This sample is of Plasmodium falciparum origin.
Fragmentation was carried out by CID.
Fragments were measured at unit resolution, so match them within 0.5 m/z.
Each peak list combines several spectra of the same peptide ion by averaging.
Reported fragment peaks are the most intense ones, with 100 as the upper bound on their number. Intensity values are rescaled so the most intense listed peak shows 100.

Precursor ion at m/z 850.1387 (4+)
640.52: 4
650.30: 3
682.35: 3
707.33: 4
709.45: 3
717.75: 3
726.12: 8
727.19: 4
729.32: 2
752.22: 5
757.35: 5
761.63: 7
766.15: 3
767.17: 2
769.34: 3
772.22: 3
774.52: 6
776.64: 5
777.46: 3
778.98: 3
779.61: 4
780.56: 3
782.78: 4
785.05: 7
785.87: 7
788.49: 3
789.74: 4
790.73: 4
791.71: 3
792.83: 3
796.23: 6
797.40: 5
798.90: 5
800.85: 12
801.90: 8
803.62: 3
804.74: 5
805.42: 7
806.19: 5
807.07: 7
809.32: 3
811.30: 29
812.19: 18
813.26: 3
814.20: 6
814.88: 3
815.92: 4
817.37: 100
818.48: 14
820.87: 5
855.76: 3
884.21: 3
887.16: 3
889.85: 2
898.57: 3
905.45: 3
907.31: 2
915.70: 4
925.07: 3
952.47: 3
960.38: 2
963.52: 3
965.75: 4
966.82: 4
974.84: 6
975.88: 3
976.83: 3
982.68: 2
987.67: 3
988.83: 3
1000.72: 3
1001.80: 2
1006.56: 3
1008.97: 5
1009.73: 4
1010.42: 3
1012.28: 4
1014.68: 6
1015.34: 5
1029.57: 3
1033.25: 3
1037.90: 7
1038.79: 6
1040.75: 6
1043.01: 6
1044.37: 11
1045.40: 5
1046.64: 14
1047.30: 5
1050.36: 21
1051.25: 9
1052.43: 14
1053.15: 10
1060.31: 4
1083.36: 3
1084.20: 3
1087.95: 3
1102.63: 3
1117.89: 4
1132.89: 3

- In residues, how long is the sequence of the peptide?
  It has 28 residues.

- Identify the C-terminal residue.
  Lysine (K).

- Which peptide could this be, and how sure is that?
  HINHYKNEQDTNNTHTPNHDEYSHNLPK
Assignment confidence: confident, 99%

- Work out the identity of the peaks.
  726.12,y12++
1052.43,b26+++

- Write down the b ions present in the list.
  b26.

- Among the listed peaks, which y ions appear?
  y12.

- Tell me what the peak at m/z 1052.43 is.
  The signal at m/z 1052.43 corresponds to b26+++, namely the first 26 residues (HINHYKNEQDTNNTHTPNHDEYSHNL), charge 3+.